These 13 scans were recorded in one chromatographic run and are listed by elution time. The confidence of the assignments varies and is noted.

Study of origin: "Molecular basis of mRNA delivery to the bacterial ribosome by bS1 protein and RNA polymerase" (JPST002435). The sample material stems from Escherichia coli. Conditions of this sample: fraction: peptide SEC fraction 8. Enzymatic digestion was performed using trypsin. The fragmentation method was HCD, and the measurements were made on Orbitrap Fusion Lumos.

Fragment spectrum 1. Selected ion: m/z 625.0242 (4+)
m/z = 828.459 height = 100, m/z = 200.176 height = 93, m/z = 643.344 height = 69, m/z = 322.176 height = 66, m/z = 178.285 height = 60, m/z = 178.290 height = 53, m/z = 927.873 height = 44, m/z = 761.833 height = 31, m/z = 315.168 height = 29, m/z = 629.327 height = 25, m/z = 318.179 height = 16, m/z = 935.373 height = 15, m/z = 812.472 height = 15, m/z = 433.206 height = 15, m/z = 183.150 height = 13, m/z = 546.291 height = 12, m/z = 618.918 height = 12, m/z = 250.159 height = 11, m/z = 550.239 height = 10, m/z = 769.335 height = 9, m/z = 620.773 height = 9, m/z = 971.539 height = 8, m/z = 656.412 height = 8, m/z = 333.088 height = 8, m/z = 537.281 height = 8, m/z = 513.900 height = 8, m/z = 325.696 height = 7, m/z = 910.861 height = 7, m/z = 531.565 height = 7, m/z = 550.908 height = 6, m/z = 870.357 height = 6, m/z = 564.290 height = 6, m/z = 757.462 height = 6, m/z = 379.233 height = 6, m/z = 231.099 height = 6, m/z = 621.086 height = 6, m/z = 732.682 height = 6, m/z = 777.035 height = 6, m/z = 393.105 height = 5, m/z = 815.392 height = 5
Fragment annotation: y2 +E(me)R 318.179 | y3 +D 433.206 | y4 +I 546.291 | y5 +P 643.344 | y5^2 322.176 | y7 +GD 815.392 | y15^2 910.861 | b5 564.290 | b10^2 537.281 | b13^2 +C(cam)C(cam)E 761.833 | b15^2 +C(cam)G 870.357 | b16^2 +D 927.873 | b16^3 618.918 | precursor-NH3^4 620.773 | internal-C(cam)GD 333.088
Best match: LNHQAISATHC(cam)C(cam)EC(cam)GDPIDE(me)R
Confidence in the match: 85%
Also possible: another sequence or form [15%]
Elemental formula: C99H157N33O37S3
Neutral mass: 2496.068 Da

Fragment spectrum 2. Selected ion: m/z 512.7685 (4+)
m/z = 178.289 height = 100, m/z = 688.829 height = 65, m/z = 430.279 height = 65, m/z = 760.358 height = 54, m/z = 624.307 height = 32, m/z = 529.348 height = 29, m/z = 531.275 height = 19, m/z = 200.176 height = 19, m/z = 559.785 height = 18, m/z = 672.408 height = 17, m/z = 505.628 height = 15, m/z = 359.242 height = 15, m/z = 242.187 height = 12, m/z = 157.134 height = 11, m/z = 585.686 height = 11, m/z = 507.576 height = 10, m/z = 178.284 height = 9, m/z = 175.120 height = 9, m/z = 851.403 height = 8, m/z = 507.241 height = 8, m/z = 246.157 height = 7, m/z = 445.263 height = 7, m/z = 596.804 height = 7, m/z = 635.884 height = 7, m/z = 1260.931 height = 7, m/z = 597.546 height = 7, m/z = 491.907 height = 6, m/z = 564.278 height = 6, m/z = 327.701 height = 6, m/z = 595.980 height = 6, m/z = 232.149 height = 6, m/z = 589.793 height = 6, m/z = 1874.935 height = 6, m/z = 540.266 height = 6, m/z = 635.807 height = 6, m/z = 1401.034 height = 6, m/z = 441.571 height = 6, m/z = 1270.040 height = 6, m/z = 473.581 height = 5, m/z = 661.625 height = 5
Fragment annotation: y1 +R 175.120 | y2 +A 246.157 | y3 +L 359.242 | y4 +A 430.279 | y5 +V 529.348 | y6 +E(me) 672.408 | b9 851.403 | b11^2 +PL 531.275 | b12^2 +G 559.785 | b13^2 +E 624.307 | b14^2 +E 688.829 | b15^2 +E(me) 760.358 | b15^3 507.241 | b16^3 +V 540.266 | y6-H2O^2 327.701 | b15^3 isotope 507.576
Best match: AGKEEAHGAPLGEEE(me)VALAR
Confidence in the match: 90%
Elemental formula: C87H142N26O31
Neutral mass: 2047.045 Da

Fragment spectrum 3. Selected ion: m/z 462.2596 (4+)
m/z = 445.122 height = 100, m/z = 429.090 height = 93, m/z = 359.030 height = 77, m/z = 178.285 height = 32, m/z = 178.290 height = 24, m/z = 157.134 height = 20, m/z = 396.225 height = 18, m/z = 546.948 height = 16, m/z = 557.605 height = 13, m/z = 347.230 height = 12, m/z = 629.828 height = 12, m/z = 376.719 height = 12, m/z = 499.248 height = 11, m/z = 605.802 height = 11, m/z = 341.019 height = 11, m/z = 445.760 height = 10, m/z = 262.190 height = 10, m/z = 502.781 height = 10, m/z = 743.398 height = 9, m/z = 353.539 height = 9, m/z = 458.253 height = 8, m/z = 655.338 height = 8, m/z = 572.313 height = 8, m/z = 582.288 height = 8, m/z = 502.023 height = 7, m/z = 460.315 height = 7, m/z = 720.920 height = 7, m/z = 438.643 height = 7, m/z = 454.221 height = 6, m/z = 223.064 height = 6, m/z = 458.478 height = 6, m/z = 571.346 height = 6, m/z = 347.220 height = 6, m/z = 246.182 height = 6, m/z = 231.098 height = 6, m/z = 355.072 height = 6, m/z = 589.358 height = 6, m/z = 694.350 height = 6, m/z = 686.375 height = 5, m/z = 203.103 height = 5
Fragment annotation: y2 +VK 246.182 | y3 +T 347.230 | y4 +I 460.315 | y5 +E 589.358 | y6 +D(-h2o) 686.375 | y7 +G 743.398 | b7^2 396.225 | b8^2 +V 445.760 | b9^2 +N 502.781 | y5-H2O 571.346 | b3-H2O 347.220 | b11-NH3^2 572.313
Best match: VKHPSEIVNVGD(-h2o)EITVK
Confidence in the match: 80%
Also possible: VKHPSEIVNVGDE(-h2o)ITVK [10%]
Neutral mass: 1845.009 Da

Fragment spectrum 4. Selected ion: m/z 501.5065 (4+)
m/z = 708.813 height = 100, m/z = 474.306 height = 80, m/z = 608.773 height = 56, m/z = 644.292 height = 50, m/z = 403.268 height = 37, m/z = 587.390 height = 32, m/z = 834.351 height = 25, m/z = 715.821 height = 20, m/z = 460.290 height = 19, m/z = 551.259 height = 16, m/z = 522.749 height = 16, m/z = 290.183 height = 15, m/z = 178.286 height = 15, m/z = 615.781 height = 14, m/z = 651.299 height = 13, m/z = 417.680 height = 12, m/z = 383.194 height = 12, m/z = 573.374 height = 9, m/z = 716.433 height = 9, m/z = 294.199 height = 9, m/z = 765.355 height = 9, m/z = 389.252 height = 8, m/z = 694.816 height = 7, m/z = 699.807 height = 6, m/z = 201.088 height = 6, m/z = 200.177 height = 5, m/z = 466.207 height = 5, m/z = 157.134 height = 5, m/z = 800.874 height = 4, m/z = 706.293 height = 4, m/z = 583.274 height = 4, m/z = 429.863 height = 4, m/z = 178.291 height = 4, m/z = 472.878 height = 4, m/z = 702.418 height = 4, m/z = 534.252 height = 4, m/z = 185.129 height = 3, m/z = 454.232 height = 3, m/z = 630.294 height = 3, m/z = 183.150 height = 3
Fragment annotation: y2 +TR(me) 290.183 | y3 +L 403.268 | y4 +A 474.306 | y5 +I 587.390 | y5^2 294.199 | y6 +E 716.433 | b7 706.293 | b9 +GA 834.351 | b9^2 417.680 | b10^2 +P 466.207 | b11^2 +L 522.749 | b12^2 +G 551.259 | b13^2 +D 608.773 | b14^2 +A 644.292 | b14^3 429.863 | b15^2 +E 708.813 | b15^3 472.878 | b16^2 +I 765.355 | b17^2 +A 800.874 | b17^3 534.252 | b15-H2O^2 699.807 | internal-IA-CO 157.134 | internal-IA 185.129 | internal-AE 201.088 | internal-PLGD 383.194 | internal-PLGDA 454.232 | internal-PLGDAE 583.274
Best match: AGTHDSHGAPLGDAEIALTR(me)
Confidence in the match: 85%
Also possible: another sequence or form [15%]
Elemental formula: C84H135N27O30
Neutral mass: 2001.997 Da

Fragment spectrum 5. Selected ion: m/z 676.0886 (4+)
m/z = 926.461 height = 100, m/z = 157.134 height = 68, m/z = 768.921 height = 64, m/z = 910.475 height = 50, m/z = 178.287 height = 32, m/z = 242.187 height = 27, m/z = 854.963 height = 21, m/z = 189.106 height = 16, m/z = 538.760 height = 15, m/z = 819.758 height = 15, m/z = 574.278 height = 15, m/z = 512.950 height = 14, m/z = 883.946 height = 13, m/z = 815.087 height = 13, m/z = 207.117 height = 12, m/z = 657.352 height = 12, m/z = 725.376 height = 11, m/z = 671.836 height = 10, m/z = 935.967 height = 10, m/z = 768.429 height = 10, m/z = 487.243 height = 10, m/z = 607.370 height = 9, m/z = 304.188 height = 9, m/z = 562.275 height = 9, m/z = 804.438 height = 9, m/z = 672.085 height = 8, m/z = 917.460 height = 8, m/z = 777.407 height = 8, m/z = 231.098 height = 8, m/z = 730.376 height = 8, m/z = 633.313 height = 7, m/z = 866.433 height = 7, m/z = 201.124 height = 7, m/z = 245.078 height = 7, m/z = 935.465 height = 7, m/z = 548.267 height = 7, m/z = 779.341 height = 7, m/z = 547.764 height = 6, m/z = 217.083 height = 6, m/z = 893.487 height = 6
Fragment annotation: no assignments
Best match: not identified
Neutral mass: 2700.325 Da

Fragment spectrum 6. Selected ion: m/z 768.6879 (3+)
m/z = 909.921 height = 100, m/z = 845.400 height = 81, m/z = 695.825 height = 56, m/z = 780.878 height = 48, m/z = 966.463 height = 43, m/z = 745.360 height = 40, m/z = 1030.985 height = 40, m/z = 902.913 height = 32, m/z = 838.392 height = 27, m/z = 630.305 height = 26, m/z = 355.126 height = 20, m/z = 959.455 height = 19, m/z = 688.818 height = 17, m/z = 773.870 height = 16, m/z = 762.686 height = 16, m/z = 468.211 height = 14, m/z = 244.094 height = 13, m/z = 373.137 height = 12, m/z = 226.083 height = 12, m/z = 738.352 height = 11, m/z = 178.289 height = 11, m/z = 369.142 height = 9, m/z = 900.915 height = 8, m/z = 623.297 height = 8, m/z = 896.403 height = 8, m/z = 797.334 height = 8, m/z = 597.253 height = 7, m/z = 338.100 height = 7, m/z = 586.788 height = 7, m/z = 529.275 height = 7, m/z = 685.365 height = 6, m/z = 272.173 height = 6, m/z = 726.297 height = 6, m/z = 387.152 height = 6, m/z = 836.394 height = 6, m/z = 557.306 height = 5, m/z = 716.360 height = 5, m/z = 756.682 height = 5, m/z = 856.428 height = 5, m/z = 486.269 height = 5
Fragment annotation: y2 +PR 272.173 | y4 +AE(me) 486.269 | y5 +A 557.306 | y7 +GA 685.365 | y10^2 +RDT 529.275 | y11^2 +D 586.788 | y12^2 +S 630.305 | y13^2 +M 695.825 | y14^2 +V 745.360 | y15^2 +A 780.878 | y16^2 +E 845.400 | y17^2 +E 909.921 | y18^2 +L 966.463 | y19^2 +E 1030.985 | b2 +EN 244.094 | b3 +E 373.137 | y16-H2O^2 836.394 | y17-H2O^2 900.915 | b2-H2O 226.083 | b3-H2O 355.126 | b4-H2O 468.211 | b5-H2O 597.253 | b6-H2O 726.297 | b7-H2O 797.334 | b8-H2O 896.403 | precursor-H2O^3 762.686
Best match: ENELEEAVMSDRDTGAAAE(me)PR
Confidence in the match: 85%
Also possible: another sequence or form [15%]
Elemental formula: C92H150N28O39S
Neutral mass: 2303.042 Da

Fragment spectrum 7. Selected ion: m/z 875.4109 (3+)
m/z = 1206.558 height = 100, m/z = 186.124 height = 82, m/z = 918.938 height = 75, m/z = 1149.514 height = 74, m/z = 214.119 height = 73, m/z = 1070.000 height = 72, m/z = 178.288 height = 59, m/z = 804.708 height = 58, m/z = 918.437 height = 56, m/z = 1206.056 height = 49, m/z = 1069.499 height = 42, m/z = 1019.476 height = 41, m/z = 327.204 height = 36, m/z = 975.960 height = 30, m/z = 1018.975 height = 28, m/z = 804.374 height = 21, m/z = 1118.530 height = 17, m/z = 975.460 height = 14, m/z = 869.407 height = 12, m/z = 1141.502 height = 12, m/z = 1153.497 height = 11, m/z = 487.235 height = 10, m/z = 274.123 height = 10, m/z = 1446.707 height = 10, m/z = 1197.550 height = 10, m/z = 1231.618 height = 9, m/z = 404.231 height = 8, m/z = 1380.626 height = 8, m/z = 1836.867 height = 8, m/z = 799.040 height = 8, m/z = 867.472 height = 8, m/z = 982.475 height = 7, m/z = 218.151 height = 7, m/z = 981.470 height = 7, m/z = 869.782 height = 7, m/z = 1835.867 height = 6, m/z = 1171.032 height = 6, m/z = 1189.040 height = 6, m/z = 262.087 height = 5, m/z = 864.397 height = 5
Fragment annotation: y2 +AK 218.151 | y3 +W 404.231 | y8 981.470 | y9 +H 1118.530 | y10 +L 1231.618 | y12 +SQ 1446.707 | y15 +PYE 1835.867 | y15^2 918.437 | y16^2 +N 975.460 | y17^2 +S 1018.975 | y18^2 +T 1069.499 | y19^2 +C(cam) 1149.514 | y20^2 +L 1206.056 | y20^3 804.374 | b2 +NV 214.119 | b3 +L 327.204 | b4 +C(cam) 487.235 | y20-NH3^2 1197.550 | a2 186.124 | precursor-H2O^3 869.407 | internal-C(cam)T 262.087 | internal-LC(cam) 274.123 | y20^3 isotope 804.708 | y15^2 isotope 918.938 | y16^2 isotope 975.960 | y8 isotope 982.475 | y17^2 isotope 1019.476 | y18^2 isotope 1070.000 | y20^2 isotope 1206.558 | y15 isotope 1836.867
Best match: NVLC(cam)TSNPYESQLHAE(me)AYEWAK
Confidence in the match: 45%
Also possible: NVLC(cam)TSNPYESQLHAEAYE(me)WAK [40%]; another sequence or form [15%]
Neutral mass: 2623.211 Da

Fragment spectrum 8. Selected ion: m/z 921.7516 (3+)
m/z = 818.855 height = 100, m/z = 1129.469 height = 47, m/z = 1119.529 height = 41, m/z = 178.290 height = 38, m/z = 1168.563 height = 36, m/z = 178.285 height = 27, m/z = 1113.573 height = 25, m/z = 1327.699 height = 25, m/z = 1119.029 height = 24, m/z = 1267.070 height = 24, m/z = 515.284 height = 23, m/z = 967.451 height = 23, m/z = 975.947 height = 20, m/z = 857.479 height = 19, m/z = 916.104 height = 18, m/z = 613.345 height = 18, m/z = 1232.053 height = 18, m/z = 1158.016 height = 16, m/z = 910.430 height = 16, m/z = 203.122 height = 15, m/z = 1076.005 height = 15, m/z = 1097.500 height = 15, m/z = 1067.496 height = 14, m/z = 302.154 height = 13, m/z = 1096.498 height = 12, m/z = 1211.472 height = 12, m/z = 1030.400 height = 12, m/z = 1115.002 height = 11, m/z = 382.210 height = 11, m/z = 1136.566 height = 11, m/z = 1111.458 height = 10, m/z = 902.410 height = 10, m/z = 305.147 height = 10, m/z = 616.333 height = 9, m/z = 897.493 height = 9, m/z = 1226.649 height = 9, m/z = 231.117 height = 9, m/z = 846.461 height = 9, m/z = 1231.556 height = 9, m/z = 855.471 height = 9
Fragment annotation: y16^2 902.410 | y17^2 +F 975.947 | y20^2 +SNY 1158.016 | y21^2 +F 1231.556 | y22^2 +A 1267.070 | b2 +MV 231.117 | b3 +A 302.154 | b20^2 1115.002 | a2 203.122 | y21^2 isotope 1232.053
Best match: MVAFSNYFFDTTQGHSQIN(-nh3)GC(cam)TVR
Confidence in the match: 25%
Also possible: MVAFSNYFFDTTQ(-nh3)GHSQINGC(cam)TVR [10%]; MVAFSNYFFDTTQGHSQ(-nh3)INGC(cam)TVR [5%]; another sequence or form [60%]
Neutral mass: 2762.233 Da

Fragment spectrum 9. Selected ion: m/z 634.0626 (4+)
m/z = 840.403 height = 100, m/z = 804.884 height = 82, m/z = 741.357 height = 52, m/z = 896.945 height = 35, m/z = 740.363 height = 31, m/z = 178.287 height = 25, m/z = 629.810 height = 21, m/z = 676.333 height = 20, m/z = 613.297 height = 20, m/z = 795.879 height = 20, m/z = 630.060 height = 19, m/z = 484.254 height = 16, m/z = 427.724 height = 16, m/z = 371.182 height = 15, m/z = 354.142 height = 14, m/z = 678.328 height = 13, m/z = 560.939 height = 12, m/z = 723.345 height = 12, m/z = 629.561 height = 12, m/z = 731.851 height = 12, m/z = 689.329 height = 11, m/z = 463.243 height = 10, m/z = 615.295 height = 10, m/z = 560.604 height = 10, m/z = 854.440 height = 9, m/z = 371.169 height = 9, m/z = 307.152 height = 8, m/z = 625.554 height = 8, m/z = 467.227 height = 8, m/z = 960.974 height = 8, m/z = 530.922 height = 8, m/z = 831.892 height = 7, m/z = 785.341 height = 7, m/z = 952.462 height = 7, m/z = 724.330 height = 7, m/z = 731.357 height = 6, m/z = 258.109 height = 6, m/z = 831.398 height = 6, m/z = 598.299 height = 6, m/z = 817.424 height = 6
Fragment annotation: y5 689.329 | y6 +K 817.424 | y10^2 676.333 | y11^2 +Q 740.363 | y12^2 +E 804.884 | y13^2 +A 840.403 | y13^3 560.604 | y14^2 +L 896.945 | y14^3 598.299 | y15^2 +Q 960.974 | b3 +QNQ 371.169 | b4 +L 484.254 | b5 +E 613.297 | b6 +Q 741.357 | b7 +L 854.440 | y11-H2O^2 731.357 | y11-NH3^2 731.851 | y12-H2O^2 795.879 | y13-H2O^2 831.398 | y13-NH3^2 831.892 | y15-NH3^2 952.462 | b3-NH3 354.142 | b4-NH3 467.227 | b6-H2O 723.345 | b6-NH3 724.330 | precursor-H2O^4 629.561 | precursor-NH3^4 629.810 | internal-EQ 258.109 | y13^3 isotope 560.939 | precursor-NH3^4 isotope 630.060
Best match: QNQLEQLAEQYDE(me)LKHEFEK
Confidence in the match: 60%
Also possible: QNQLEQLAEQYD(me)ELKHEFEK [25%]; another sequence or form [15%]
Neutral mass: 2532.221 Da

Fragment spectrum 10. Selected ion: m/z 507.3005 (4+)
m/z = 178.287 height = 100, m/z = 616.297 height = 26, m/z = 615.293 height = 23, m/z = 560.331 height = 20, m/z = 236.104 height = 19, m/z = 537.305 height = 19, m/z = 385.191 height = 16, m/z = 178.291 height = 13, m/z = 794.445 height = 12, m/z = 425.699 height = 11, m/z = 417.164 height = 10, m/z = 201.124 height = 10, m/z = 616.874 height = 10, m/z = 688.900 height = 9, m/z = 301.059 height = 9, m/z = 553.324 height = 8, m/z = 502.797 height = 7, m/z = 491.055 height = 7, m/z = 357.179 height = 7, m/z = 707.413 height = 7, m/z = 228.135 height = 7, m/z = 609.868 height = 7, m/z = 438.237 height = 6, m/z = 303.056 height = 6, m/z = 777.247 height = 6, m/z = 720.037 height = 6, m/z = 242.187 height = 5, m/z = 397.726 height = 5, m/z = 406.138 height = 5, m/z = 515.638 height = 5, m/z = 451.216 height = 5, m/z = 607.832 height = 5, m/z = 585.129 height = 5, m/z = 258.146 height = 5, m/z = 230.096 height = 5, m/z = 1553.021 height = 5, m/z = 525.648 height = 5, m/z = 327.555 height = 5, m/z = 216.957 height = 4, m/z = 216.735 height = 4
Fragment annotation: y4 438.237 | y5 +V 537.305 | y7 +GI 707.413 | y8 +S 794.445 | y8^2 397.726 | b10^2 560.331 | b11^2 +I 616.874 | b13^2 +SG 688.900 | precursor-H2O^4 502.797 | internal-ISG 258.146
Best match: RPKE(me)PAILAEISGIVSFGK
Confidence in the match: 15%
Also possible: RPKEPAILAE(me)ISGIVSFGK [15%]; R(me)PKEPAILAEISGIVSFGK [10%]; another sequence or form [60%]
Neutral mass: 2025.173 Da

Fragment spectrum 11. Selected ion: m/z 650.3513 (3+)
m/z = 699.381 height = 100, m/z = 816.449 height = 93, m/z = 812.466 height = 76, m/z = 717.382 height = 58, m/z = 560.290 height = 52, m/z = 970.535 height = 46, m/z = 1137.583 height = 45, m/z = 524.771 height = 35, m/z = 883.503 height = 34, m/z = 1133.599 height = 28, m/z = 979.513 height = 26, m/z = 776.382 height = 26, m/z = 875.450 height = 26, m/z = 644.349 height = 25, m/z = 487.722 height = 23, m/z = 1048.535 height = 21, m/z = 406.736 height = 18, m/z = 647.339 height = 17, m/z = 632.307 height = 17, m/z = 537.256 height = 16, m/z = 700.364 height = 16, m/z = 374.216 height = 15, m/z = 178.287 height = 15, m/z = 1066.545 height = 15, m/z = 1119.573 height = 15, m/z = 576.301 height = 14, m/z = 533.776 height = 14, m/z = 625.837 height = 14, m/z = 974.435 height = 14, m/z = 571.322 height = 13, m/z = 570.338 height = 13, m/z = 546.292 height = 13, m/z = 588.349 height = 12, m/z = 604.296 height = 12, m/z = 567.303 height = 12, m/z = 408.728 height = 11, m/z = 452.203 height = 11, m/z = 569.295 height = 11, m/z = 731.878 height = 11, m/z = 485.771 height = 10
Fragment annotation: y3 +AQR 374.216 | y5 +TL 588.349 | y6 +E(-h2o) 699.381 | y7 +L 812.466 | y7^2 406.736 | y8 +A 883.503 | y9 +S 970.535 | y9^2 485.771 | y10 +Y 1133.599 | y10^2 567.303 | b6 604.296 | b7 +I 717.382 | b8 +V 816.449 | b8^2 408.728 | b9 +Y 979.513 | b10 +S 1066.545 | b10^2 533.776 | b11 +A 1137.583 | b11^2 569.295 | b12^2 +L 625.837 | b14^2 +E(-h2o)T 731.878 | y5-H2O 570.338 | y5-NH3 571.322 | b10-H2O 1048.535 | b10-H2O^2 524.771 | b11-H2O 1119.573 | b11-H2O^2 560.290 | a6 576.301 | precursor-H2O^3 644.349
Best match: KSTAESIVYSALE(-h2o)TLAQR
Confidence in the match: 75%
Also possible: KSTAESIVYSALET(-h2o)LAQR [15%]
Neutral mass: 1948.032 Da

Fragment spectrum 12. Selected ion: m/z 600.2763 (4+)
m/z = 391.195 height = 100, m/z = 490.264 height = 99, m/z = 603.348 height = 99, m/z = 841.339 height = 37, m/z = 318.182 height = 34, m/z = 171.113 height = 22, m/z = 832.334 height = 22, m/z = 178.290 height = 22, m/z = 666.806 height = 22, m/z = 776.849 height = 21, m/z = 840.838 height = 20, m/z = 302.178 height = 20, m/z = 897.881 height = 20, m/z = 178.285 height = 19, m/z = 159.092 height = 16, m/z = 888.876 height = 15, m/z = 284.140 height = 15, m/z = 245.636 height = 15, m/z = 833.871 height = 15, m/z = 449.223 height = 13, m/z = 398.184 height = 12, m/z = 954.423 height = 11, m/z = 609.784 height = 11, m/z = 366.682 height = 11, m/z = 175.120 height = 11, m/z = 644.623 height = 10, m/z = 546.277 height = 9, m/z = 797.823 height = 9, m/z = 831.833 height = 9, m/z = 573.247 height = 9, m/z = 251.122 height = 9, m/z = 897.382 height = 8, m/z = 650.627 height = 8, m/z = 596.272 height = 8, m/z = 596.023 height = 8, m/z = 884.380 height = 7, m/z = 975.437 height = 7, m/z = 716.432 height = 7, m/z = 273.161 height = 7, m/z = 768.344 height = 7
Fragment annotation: y1 +R 175.120 | y3 +SE 391.195 | y4 +V 490.264 | y4^2 245.636 | y5 +L 603.348 | y5^2 302.178 | y6 +I 716.432 | y10^2 609.784 | y11^2 +N 666.806 | y13^2 +GY 776.849 | y14^2 +N 833.871 | y16^2 +PW 975.437 | b2 +VA 171.113 | b3 +F 318.182 | b4 +M 449.223 | b5 +P 546.277 | precursor-NH3^4 596.023 | internal-PW 284.140 | internal-PWN 398.184 | imm. W 159.092 | precursor-NH3^4 isotope 596.272
Best match: VAFMPWNGYNFEDSILVSER, carrying an aluminium ion in place of three protons (+23.958 Da) at an undetermined site
Confidence in the match: 90%
Neutral mass: 2397.076 Da

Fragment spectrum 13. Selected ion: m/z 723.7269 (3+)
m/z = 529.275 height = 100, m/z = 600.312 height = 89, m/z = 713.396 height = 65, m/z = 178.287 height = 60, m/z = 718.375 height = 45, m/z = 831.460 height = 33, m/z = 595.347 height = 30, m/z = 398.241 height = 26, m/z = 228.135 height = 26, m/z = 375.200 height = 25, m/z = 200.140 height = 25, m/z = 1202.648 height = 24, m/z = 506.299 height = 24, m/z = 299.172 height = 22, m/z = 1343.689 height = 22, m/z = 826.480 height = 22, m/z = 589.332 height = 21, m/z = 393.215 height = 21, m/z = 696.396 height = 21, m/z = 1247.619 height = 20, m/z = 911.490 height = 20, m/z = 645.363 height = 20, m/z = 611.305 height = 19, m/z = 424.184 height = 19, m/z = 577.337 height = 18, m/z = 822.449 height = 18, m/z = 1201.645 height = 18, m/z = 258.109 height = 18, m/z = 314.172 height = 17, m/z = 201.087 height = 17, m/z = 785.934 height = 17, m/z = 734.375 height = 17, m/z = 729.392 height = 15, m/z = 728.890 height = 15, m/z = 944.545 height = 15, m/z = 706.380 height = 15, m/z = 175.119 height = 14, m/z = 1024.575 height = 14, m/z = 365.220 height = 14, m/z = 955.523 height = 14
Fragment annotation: y1 +R 175.119 | y4 +PE(me)N 529.275 | y5 +A 600.312 | y6 +I 713.396 | y7 +L 826.480 | y8 +E 955.523 | b2 +EA 201.087 | b3 +I 314.172 | b6 +FAL 645.363 | b12 1343.689 | internal-EQ 258.109
Best match: EAIFALAQIEQELIAPE(me)NR
Confidence in the match: 85%
Also possible: another sequence or form [15%]
Elemental formula: C97H157N25O31
Neutral mass: 2168.159 Da